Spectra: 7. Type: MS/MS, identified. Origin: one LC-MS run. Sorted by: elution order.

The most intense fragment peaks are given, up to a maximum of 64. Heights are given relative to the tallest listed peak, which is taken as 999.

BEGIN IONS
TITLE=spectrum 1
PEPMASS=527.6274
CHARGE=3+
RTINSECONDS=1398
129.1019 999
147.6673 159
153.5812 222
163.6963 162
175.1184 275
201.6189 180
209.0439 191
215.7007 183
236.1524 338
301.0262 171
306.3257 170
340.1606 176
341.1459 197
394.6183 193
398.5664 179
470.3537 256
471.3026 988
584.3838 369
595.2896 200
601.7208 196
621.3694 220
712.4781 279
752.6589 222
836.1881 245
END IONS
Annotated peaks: 175.12 y1+ +R | 471.30 y4+ +PAK | 236.15 y4++ | 584.38 y5+ +I | 712.48 y6+ +K | 621.37 y11++ | 340.16 b3+ +NPQ
First choice: NPQTGEEIKIPAKR
Estimated confidence: fairly confident
Molecular formula: C68H117N21O22
Mass error: -4.9 ppm
Matched intensity: 39%
Bond coverage: 5 of 13
Measured neutral mass: 1579.860 Da
Residues the ladder does not order: N1-Q3, T4-I8, P11-K13

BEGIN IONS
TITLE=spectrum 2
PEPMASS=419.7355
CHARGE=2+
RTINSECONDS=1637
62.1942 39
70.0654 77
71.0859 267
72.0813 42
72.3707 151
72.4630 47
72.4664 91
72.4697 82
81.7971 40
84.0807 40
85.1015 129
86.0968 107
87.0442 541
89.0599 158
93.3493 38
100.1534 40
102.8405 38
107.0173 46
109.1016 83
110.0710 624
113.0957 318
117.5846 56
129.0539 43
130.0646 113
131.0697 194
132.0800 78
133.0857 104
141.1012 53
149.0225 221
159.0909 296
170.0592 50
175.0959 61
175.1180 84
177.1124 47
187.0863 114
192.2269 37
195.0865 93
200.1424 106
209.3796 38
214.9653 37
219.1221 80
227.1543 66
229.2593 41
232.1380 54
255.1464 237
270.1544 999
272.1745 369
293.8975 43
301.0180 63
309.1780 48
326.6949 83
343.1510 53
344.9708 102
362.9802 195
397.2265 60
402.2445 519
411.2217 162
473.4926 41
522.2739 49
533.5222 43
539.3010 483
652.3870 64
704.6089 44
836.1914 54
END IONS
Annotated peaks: 175.12 y1+ +R | 232.14 y2+ +G | 402.24 y4+ +GL | 539.30 y5+ +H | 270.15 y5++ | 652.39 y6+ +I | 326.69 y6++ | 522.27 y5-NH3+ | 272.17 a2+ | 411.22 precursor-NH3++ | 195.09 HG internal | 86.10 immonium L/I | 110.07 immonium H | 159.09 immonium W
First choice: WIHGLGR
Estimated confidence: confident
Molecular formula: C39H59N13O8
Mass error: -5.4 ppm
Matched intensity: 45%
Bond coverage: 5 of 6
Measured neutral mass: 837.456 Da
Residues the ladder does not order: G4-L5

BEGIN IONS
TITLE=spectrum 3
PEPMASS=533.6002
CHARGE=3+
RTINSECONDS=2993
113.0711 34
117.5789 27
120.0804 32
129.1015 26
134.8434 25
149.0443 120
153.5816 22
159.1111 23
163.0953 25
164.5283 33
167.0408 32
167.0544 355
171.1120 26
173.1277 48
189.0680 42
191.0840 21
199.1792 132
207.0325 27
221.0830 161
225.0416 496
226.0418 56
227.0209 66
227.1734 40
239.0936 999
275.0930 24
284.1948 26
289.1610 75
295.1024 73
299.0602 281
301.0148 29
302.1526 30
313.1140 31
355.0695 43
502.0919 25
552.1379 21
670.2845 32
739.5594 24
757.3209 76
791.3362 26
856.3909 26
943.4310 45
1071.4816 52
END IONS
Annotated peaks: 289.16 y2+ +NR | 670.28 y5+ +HED | 757.32 y6+ +S | 856.39 y7+ +V | 943.43 y8+ +S | 1071.48 y10+ +GA | 227.17 b2+ +LL | 284.19 b3+ +G | 199.18 a2+
First choice: LLGMLGASVSHEDNR
Estimated confidence: fairly confident
Molecular formula: C66H111N21O23S
Mass error: -5.9 ppm
Matched intensity: 13%
Bond coverage: 8 of 14
Measured neutral mass: 1597.779 Da
Residues the ladder does not order: M4-L5, G6-A7, H11-D13, N14-R15

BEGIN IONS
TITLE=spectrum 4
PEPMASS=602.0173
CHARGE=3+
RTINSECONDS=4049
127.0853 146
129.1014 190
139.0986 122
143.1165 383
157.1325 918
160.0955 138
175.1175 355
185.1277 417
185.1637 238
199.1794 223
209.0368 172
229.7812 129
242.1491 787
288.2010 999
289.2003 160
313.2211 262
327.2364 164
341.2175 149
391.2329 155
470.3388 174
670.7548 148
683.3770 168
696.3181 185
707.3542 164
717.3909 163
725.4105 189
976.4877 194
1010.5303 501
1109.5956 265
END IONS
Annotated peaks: 175.12 y1+ +R | 288.20 y2+ +L | 1010.53 y9+ | 1109.60 y10+ +V | 725.41 y14++ | 185.13 b2+ +AL | 242.15 b3+ +G | 157.13 a2+ | 341.22 AGLV internal
First choice: ALGIAGLVVGGIHDKDLR
Estimated confidence: fairly confident
Molecular formula: C80H138N24O23
Mass error: -3.7 ppm
Matched intensity: 55%
Bond coverage: 7 of 17
Measured neutral mass: 1803.030 Da
Residues the ladder does not order: A1-L2, A5-V8, G10-D16

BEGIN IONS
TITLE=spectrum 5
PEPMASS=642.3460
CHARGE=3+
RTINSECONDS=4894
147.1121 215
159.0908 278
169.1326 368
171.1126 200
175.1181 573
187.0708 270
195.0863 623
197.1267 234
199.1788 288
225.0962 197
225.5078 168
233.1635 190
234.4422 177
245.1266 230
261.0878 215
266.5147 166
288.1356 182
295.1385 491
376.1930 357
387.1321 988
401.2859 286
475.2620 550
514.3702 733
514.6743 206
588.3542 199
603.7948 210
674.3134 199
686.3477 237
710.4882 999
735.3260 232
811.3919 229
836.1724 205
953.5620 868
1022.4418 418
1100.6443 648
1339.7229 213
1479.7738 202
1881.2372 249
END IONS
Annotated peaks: 175.12 y1+ +R | 401.29 y3+ +LI | 514.37 y4+ +L | 710.49 y6+ +PV | 1100.64 y10+ | 187.07 b2+ +EG | 387.13 b4-H2O+ | 169.13 PV-CO internal | 171.11 LG internal | 195.09 GH internal | 197.13 PV internal
First choice: EGAM[Oxidation]LLGHFGGEPVLLIR
Estimated confidence: fairly confident
Molecular formula: C87H141N23O24S
Mass error: -4.1 ppm
Matched intensity: 45%
Bond coverage: 6 of 17
Measured neutral mass: 1924.016 Da
Residues the ladder does not order: E1-G2, A3-H8, F9-E12, P13-V14

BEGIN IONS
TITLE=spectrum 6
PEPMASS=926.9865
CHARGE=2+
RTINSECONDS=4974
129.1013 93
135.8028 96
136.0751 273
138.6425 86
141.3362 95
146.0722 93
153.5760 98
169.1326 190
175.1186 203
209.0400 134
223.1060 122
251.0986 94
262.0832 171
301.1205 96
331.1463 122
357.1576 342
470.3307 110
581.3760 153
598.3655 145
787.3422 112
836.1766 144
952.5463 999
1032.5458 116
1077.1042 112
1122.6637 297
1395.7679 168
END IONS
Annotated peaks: 175.12 y1+ +R | 598.37 y5+ | 952.55 y9+ | 1122.66 y11+ +GL | 1395.77 y13+ +C[Carbamidomethyl]L | 262.08 b2+ +TC[Carbamidomethyl] | 331.15 a3+ | 357.16 C[Carbamidomethyl]PV internal
First choice: TC[Carbamidomethyl]PVC[Carbamidomethyl]LGLPGSLPVINR
Estimated confidence: fairly confident
Molecular formula: C80H137N23O23S2
Mass error: -6.2 ppm
Matched intensity: 52%
Bond coverage: 6 of 16
Measured neutral mass: 1851.958 Da
Residues the ladder does not order: T1-C2, P3-V4, C5-L6, G7-L8, P9-L12, P13-N16

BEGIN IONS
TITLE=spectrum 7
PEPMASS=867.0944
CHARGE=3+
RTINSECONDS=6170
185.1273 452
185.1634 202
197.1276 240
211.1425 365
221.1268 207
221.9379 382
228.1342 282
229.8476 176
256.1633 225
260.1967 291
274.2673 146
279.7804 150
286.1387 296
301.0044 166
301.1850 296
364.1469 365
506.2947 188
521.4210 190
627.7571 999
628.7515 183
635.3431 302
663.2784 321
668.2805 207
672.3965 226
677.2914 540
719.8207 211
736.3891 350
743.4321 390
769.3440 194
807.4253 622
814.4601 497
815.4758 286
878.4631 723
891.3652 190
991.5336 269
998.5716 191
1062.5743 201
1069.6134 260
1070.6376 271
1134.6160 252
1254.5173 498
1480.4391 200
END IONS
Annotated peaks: 260.20 y2+ +LK | 506.29 y4+ +M[Oxidation]V | 635.34 y5+ +E | 736.39 y6+ +T | 807.43 y7+ +A | 878.46 y8+ +A | 1062.57 y10+ +AL | 891.37 b8+ | 1254.52 b11+ +TFD | 627.76 b11++ | 677.29 b12++ +V | 769.34 b14++ +IA | 743.43 y7-CH4SO+ | 814.46 y8-CH4SO+ | 668.28 b12-H2O++ | 185.13 IA internal | 256.16 IAA internal | 364.15 DTF internal
First choice: LSHM[Oxidation]GYADTFDVIAALAATEM[Oxidation]VLK
Estimated confidence: fairly confident
Molecular formula: C115H183N27O37S2
Mass error: -3.7 ppm
Matched intensity: 56%
Bond coverage: 10 of 23
Measured neutral mass: 2598.261 Da
Residues the ladder does not order: L1-D8, T9-D11, I13-A14, A15-L16, M21-V22, L23-K24

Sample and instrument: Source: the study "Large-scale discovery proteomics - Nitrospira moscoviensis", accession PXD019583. The specimen is from Nitrospira moscoviensis. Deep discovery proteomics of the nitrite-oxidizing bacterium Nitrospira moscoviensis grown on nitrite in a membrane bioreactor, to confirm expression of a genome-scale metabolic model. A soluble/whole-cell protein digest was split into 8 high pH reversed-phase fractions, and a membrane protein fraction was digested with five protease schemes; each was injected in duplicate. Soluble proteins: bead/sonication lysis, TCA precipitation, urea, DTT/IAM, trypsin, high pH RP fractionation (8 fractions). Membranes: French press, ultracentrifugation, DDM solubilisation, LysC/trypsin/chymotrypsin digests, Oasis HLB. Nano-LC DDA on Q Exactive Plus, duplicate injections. Sample details: run type: fraction series; strain: M-1; genome: NZ_CP011801.1; material: cells; medium: NOB mineral salts medium with nitrite; setting: membrane bioreactor, steady state; extract: soluble protein fraction, high pH reversed-phase fractionated; fraction: high pH fraction 7. Digestion enzyme: trypsin.